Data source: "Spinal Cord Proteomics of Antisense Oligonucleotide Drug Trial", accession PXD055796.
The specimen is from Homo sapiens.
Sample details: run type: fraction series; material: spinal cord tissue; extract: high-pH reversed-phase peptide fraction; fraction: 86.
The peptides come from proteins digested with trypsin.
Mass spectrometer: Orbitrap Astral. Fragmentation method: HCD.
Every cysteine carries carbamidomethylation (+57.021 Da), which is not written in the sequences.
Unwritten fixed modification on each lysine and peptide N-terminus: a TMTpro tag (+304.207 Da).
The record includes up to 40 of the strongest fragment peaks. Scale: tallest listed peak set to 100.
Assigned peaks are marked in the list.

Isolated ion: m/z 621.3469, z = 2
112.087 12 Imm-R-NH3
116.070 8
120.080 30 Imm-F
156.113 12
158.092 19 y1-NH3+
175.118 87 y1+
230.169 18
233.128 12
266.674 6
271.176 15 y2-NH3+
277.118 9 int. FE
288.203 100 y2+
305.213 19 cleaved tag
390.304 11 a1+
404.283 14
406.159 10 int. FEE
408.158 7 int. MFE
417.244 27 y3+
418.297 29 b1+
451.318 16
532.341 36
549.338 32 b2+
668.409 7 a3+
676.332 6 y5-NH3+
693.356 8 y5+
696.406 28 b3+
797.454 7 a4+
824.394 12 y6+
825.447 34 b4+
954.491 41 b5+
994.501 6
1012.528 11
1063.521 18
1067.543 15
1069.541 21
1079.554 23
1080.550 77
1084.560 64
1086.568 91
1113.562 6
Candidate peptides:
1. LMFEELR	99%
Formula: C50[13C]7H93N11[15N]2O15S | Monoisotopic mass: 1240.6810 Da | Precursor mass error: -1.4 ppm | Bond coverage: 6 of 6 | Precursor neutral mass: 1240.679 Da | Order not shown by the fragments: none